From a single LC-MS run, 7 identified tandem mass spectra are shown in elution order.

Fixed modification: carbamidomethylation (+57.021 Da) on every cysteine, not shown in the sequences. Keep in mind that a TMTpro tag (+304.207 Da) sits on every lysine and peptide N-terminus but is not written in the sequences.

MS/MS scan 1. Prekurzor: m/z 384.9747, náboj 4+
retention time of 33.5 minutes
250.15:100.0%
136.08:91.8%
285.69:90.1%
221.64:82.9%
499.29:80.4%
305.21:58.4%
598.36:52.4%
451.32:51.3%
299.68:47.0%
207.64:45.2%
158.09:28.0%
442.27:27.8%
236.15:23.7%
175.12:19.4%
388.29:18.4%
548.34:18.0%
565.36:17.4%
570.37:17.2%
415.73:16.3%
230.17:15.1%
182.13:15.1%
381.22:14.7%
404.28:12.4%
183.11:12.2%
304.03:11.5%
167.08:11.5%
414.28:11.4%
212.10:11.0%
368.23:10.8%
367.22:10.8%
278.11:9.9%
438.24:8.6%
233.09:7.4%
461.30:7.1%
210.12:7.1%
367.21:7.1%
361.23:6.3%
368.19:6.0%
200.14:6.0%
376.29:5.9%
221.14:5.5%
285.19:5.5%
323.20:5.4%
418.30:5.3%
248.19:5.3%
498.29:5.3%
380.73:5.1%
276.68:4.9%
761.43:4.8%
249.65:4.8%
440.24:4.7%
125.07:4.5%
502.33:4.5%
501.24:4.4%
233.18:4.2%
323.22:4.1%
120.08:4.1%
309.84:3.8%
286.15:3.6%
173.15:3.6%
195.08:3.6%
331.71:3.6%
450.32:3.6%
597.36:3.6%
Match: HGVYNPNK (very high)
Mass error: -0.6 ppm
Explained intensity: 59%
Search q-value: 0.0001
Labelled peaks:
m/z 250.15: b2++
m/z 136.08: immonium Y
m/z 221.64: b1++
m/z 499.29: b2
m/z 305.21: tag ion
m/z 598.36: b3
m/z 451.32: y1
m/z 299.68: b3++
m/z 442.27: b1
m/z 548.34: y2-NH3
m/z 565.36: y2
m/z 570.37: a3
m/z 381.22: b4++
m/z 414.28: a1
m/z 212.10: internal NP
m/z 278.11: internal YN
m/z 438.24: b5++
m/z 323.20: y3-NH3++
m/z 761.43: b4
m/z 331.71: y3++

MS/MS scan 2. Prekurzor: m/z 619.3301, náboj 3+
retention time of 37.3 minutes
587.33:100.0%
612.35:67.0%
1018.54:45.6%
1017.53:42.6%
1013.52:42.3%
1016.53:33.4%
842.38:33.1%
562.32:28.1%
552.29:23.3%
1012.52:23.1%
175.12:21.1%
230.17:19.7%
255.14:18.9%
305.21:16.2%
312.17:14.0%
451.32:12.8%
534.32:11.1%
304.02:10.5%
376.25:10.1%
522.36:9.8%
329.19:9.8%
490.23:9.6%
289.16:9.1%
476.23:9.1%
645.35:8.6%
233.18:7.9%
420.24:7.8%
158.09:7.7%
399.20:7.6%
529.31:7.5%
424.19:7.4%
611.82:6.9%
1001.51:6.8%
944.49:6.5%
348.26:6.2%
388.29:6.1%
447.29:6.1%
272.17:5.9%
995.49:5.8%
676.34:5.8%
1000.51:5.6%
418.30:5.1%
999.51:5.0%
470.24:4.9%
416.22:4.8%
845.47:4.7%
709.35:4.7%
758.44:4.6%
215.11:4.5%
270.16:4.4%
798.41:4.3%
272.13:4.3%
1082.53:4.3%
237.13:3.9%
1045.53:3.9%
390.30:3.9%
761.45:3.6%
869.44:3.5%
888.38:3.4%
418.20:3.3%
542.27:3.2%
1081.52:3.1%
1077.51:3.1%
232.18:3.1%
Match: DYSGDHVQQAK (high)
Mass error: -2.0 ppm
Explained intensity: 12%
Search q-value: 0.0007
Labelled peaks:
m/z 842.38: b5
m/z 305.21: tag ion
m/z 451.32: y1
m/z 522.36: y2
m/z 490.23: b6++
m/z 420.24: b1
m/z 709.35: b4-H2O
m/z 761.45: y4-NH3

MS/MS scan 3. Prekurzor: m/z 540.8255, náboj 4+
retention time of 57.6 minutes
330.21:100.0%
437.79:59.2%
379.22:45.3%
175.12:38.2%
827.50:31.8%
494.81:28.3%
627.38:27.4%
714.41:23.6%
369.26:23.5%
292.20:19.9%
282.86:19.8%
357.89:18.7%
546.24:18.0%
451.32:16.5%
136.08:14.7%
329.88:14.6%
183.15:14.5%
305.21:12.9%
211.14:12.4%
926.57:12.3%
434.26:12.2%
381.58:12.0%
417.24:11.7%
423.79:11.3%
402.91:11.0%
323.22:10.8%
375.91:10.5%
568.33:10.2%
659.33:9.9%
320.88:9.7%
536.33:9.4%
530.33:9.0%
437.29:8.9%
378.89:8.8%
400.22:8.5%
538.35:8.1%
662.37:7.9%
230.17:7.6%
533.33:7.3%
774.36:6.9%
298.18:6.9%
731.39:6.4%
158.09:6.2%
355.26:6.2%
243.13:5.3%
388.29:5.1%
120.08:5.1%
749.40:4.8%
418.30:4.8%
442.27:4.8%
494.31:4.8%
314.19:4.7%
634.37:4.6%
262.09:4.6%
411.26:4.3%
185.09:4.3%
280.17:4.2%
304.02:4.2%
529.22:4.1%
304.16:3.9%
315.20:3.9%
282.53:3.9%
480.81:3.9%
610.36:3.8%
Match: KHNM(+15.99)VVISPILER (very high)
Mass error: -0.8 ppm
Explained intensity: 63%
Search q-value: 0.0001
Labelled peaks:
m/z 330.21: b3+++
m/z 437.79: b2++
m/z 379.22: b4+++
m/z 175.12: y1
m/z 827.50: y7
m/z 494.81: b3++
m/z 627.38: y5
m/z 714.41: y6
m/z 369.26: b1++
m/z 292.20: b2+++
m/z 183.15: internal PI-CO
m/z 305.21: tag ion
m/z 211.14: internal PI
m/z 926.57: y8
m/z 417.24: y3
m/z 568.33: b4++
m/z 530.33: y4
m/z 400.22: y3-NH3
m/z 298.18: internal ISP
m/z 158.09: y1-NH3
m/z 243.13: internal LE
m/z 314.19: y5++
m/z 262.09: internal NM(+15.99)
m/z 411.26: internal ISPI
m/z 185.09: internal SP
m/z 280.17: internal ISP-H2O
m/z 304.16: y2
m/z 610.36: y5-NH3
Likely also present: EVESVDLPNCR (3+), giving b2 533.33, y4 546.24, y5 659.33, b3 662.37, b4 749.40, y6 774.36

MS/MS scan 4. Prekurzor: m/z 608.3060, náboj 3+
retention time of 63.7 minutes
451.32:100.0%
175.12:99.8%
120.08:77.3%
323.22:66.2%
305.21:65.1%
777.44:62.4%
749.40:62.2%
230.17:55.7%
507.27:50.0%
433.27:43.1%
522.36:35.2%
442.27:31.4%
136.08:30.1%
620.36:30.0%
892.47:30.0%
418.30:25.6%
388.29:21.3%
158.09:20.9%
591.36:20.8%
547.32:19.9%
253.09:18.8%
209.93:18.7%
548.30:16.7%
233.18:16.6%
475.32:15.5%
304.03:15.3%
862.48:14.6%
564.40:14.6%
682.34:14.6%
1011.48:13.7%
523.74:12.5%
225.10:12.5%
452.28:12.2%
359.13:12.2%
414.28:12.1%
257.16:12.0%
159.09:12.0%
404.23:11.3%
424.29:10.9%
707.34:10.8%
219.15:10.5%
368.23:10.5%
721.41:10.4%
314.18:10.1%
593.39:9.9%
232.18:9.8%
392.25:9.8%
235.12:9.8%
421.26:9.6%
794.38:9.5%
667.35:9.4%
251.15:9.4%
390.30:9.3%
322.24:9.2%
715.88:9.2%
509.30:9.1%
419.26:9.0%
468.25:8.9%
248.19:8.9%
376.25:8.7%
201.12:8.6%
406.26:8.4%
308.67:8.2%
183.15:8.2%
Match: QNCSHDWGIFVR (very high)
Mass error: +3.1 ppm
Explained intensity: 37%
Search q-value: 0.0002
Labelled peaks:
m/z 175.12: y1
m/z 120.08: immonium F
m/z 305.21: tag ion
m/z 777.44: y6
m/z 433.27: b1
m/z 892.47: y7
m/z 158.09: y1-NH3
m/z 591.36: y5
m/z 547.32: b2
m/z 523.74: b6++
m/z 359.13: internal DWG
m/z 257.16: y2-NH3
m/z 159.09: immonium W
m/z 404.23: y3-NH3
m/z 707.34: b3
m/z 421.26: y3
m/z 794.38: b4

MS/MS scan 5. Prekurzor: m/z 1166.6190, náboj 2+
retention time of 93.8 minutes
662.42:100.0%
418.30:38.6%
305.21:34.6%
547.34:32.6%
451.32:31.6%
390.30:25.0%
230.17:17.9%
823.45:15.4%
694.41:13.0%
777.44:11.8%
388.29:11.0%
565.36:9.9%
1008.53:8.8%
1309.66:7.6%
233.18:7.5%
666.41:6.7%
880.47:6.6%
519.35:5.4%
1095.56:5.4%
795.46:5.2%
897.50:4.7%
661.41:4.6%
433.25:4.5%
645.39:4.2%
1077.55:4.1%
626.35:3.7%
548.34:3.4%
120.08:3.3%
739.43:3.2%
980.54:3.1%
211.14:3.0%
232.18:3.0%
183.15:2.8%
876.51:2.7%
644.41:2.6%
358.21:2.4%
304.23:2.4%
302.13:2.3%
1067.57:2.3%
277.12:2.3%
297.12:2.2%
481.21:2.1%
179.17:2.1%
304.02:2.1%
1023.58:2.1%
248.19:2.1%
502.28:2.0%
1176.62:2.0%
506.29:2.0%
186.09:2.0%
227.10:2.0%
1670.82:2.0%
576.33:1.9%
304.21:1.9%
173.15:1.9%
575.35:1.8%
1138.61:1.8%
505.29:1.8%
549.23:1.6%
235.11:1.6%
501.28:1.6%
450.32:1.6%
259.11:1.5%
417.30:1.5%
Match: IEFEGQSVDFVDPNK (very high)
Mass error: -0.4 ppm
Explained intensity: 79%
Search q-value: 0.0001
Labelled peaks:
m/z 662.42: y3
m/z 418.30: b1
m/z 305.21: tag ion
m/z 547.34: b2
m/z 451.32: y1
m/z 390.30: a1
m/z 823.45: b4
m/z 694.41: b3
m/z 777.44: y4
m/z 565.36: y2
m/z 1008.53: b6
m/z 1309.66: b9
m/z 666.41: a3
m/z 880.47: b5
m/z 519.35: a2
m/z 1095.56: b7
m/z 795.46: a4
m/z 645.39: y3-NH3
m/z 1077.55: b7-H2O
m/z 548.34: y2-NH3
m/z 120.08: immonium F
m/z 980.54: a6
m/z 876.51: y5
m/z 644.41: y3-H2O
m/z 302.13: internal SVD
m/z 1067.57: a7
m/z 277.12: internal EF
m/z 1023.58: y6
m/z 1176.62: b8-H2O
m/z 186.09: internal GQ
m/z 1670.82: b12
m/z 1138.61: y7
m/z 259.11: internal EF-H2O

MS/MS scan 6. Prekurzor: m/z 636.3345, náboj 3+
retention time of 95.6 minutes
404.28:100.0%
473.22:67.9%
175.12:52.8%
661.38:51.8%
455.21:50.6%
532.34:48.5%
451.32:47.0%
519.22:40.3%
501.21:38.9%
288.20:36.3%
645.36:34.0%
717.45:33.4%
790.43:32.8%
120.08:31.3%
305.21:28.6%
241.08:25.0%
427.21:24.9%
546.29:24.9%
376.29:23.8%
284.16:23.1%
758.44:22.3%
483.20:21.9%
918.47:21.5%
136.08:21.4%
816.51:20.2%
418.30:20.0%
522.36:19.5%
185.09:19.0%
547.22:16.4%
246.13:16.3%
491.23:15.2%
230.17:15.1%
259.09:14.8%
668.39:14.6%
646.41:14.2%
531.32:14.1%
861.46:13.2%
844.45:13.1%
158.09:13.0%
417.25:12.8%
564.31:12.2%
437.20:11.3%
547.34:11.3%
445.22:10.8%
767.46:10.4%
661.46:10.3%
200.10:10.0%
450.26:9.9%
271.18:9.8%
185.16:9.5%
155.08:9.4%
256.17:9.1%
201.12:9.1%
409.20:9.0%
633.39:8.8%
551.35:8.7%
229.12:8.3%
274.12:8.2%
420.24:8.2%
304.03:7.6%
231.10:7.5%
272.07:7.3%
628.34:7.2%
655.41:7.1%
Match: VQEEAQCLVEELR (very high)
Mass error: +1.4 ppm
Explained intensity: 44%
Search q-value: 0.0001
Labelled peaks:
m/z 404.28: b1
m/z 473.22: internal AQCL
m/z 175.12: y1
m/z 661.38: b3
m/z 532.34: b2
m/z 288.20: y2
m/z 645.36: y5
m/z 790.43: b4
m/z 305.21: tag ion
m/z 546.29: y4
m/z 376.29: a1
m/z 758.44: y6
m/z 918.47: y7
m/z 861.46: b5
m/z 158.09: y1-NH3
m/z 417.25: y3
m/z 271.18: y2-NH3
m/z 633.39: a3

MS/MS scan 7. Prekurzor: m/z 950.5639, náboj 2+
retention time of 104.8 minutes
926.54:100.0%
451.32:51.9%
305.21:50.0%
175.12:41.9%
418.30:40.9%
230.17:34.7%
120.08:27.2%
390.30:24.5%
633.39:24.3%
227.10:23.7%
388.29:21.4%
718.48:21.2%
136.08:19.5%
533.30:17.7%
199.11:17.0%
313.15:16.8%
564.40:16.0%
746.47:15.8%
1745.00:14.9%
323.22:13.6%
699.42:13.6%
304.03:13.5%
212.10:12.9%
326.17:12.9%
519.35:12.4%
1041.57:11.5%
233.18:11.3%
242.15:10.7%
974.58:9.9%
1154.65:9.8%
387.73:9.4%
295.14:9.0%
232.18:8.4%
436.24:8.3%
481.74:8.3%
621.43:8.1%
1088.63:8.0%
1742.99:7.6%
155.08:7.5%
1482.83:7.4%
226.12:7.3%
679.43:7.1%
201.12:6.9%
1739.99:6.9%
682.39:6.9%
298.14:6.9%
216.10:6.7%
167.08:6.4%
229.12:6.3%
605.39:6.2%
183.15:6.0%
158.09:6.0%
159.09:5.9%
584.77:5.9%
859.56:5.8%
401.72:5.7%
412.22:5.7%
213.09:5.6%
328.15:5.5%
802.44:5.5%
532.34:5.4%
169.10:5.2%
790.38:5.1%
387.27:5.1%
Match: LTNILDGGLPNTVLR (very high)
Mass error: +1.0 ppm
Explained intensity: 48%
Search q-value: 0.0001
Labelled peaks:
m/z 926.54: y9
m/z 305.21: tag ion
m/z 175.12: y1
m/z 418.30: b1
m/z 390.30: a1
m/z 633.39: b3
m/z 718.48: a4
m/z 313.15: internal PNT
m/z 746.47: b4
m/z 699.42: y6
m/z 519.35: b2
m/z 1041.57: y10
m/z 974.58: b6
m/z 1154.65: y11
m/z 295.14: internal PNT-H2O
m/z 1088.63: b8
m/z 1482.83: y14
m/z 682.39: y6-NH3
m/z 605.39: a3
m/z 158.09: y1-NH3
m/z 859.56: b5
m/z 412.22: internal PNTV
m/z 387.27: y3

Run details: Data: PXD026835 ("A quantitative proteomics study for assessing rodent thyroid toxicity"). The biological material was derived from Rattus norvegicus. Sample conditions: strain: Wistar (RjHan:WI), male; material: liver; fraction: 2. Peptides were produced with trypsin as the protease. Peptides were fragmented with HCD and the spectra were recorded on Q Exactive HF.